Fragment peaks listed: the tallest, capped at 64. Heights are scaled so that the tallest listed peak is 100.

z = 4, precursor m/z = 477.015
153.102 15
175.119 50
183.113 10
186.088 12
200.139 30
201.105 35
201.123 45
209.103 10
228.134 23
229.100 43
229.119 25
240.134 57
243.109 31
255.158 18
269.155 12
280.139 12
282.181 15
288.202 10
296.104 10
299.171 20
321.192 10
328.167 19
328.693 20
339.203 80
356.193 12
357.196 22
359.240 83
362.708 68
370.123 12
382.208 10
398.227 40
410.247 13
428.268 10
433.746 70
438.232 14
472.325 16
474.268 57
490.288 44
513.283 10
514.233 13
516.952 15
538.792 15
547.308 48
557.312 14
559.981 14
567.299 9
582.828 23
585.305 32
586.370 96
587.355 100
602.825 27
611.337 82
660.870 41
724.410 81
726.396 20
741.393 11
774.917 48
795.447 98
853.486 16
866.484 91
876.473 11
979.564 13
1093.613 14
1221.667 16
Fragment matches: y1 (175.119), int. AN (186.088), int. NL-CO (200.139), int. PM-CO (201.105), a2 (201.123), int. AH (209.103), int. NL (228.134), int. PM (229.100), b2 (229.119), int. GAN (243.109), int. AAH (280.139), y2 (288.202), int. ANL (299.171), int. PMV (328.167), b3-H2O (339.203), int. GANL (356.193), int. KPM (357.196), y3 (359.240), y6(2+) (362.708), y7(2+) (398.227), y8(2+) (433.746), y4 (474.268), y9(2+) (490.288), y15(3+) (516.952), y10-NH3(2+) (538.792), y10(2+) (547.308), a5 (557.312), b5-H2O (567.299), y11(2+) (582.828), b5 (585.305), y5 (587.355), y12-NH3(2+) (602.825), y12(2+) (611.337), y13(2+) (660.870), y6 (724.410), y14(2+) (726.396), b7 (741.393), y15(2+) (774.917), y7 (795.447), y8 (866.484), y9 (979.564), y10 (1093.613), y12 (1221.667)
Sequence: VEKPMVGANLAAHLDALR (near certain, 99%)
Theoretical neutral mass: 1904.0302 Da
Bond coverage: 16 of 17
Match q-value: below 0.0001
Protein: UvrABC system protein B (uvrB, A1B1L9)
Location: 649-666
Observed mass: 1904.031 Da
Residues the ladder does not order: V1-E2

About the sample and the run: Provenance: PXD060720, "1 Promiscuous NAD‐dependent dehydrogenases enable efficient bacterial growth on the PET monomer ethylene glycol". This sample is of Paracoccus denitrificans SD1 origin. Cell pellets lysed in detergent with heat and sonication, reduced (TCEP), alkylated (iodoacetamide), SP3 cleanup and tryptic digest, C18 desalting; nanoLC C18 reversed-phase, Orbitrap, data-independent acquisition. Sample conditions: material: cells. Proteolysis: trypsin. MS2 spectra: HCD, acquired on Orbitrap Exploris 480.